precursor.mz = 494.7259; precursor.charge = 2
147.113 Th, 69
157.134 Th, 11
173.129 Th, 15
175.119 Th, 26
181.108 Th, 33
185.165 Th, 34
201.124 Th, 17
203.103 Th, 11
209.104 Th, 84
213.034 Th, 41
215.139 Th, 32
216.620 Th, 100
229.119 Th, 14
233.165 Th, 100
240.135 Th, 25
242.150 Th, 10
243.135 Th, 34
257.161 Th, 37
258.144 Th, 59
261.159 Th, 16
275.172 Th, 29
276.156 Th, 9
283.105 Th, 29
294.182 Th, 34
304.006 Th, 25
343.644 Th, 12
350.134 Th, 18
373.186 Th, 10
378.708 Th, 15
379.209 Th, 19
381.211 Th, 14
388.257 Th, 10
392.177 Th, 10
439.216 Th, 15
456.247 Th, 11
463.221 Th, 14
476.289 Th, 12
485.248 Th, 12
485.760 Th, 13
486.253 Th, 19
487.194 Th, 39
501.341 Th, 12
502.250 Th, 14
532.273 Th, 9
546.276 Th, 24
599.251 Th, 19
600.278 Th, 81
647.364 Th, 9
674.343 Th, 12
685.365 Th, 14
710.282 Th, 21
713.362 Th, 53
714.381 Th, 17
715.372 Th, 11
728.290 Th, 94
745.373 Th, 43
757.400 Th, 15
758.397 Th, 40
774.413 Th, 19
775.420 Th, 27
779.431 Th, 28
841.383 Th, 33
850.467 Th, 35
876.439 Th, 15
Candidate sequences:
#1 FIEC(+57.02)YEK (0.99)
Precursor error: +0.1 ppm
Explained intensity: 24%
Bonds covered: 6 of 6
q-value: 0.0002
Precursor neutral mass: 987.437 Da
Order not fixed by the main ion series: none
What each peak is:
147.113 Th, 69 y1
157.134 Th, 11 n/a
173.129 Th, 15 n/a
175.119 Th, 26 n/a
181.108 Th, 33 n/a
185.165 Th, 34 n/a
201.124 Th, 17 n/a
203.103 Th, 11 n/a
209.104 Th, 84 n/a
213.034 Th, 41 n/a
215.139 Th, 32 n/a
216.620 Th, 100 n/a
229.119 Th, 14 n/a
233.165 Th, 100 a2
240.135 Th, 25 n/a
242.150 Th, 10 n/a
243.135 Th, 34 n/a
257.161 Th, 37 n/a
258.144 Th, 59 y2-H2O
261.159 Th, 16 b2
275.172 Th, 29 n/a
276.156 Th, 9 y2
283.105 Th, 29 n/a
294.182 Th, 34 n/a
304.006 Th, 25 n/a
343.644 Th, 12 n/a
350.134 Th, 18 n/a
373.186 Th, 10 n/a
378.708 Th, 15 n/a
379.209 Th, 19 n/a
381.211 Th, 14 n/a
388.257 Th, 10 n/a
392.177 Th, 10 n/a
439.216 Th, 15 y3
456.247 Th, 11 n/a
463.221 Th, 14 n/a
476.289 Th, 12 n/a
485.248 Th, 12 n/a
485.760 Th, 13 n/a
486.253 Th, 19 n/a
487.194 Th, 39 n/a
501.341 Th, 12 n/a
502.250 Th, 14 n/a
532.273 Th, 9 n/a
546.276 Th, 24 n/a
599.251 Th, 19 y4
600.278 Th, 81 n/a
647.364 Th, 9 n/a
674.343 Th, 12 n/a
685.365 Th, 14 n/a
710.282 Th, 21 y5-H2O
713.362 Th, 53 n/a
714.381 Th, 17 n/a
715.372 Th, 11 n/a
728.290 Th, 94 y5
745.373 Th, 43 n/a
757.400 Th, 15 n/a
758.397 Th, 40 n/a
774.413 Th, 19 n/a
775.420 Th, 27 n/a
779.431 Th, 28 n/a
841.383 Th, 33 y6
850.467 Th, 35 n/a
876.439 Th, 15 n/a
Likely interfering peptide: HAYDLIQK [z=2] - b2 209.104, y2 275.172, y3 388.257, b4 487.194, y4 501.341, b5 600.278, b6 713.362, y6 779.431, y7 850.467

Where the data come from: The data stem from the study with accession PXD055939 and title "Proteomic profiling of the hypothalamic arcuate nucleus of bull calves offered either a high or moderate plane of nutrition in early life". The sample comes from Bos taurus. The protease here was trypsin. Fragmentation: HCD; instrument: Q Exactive HF.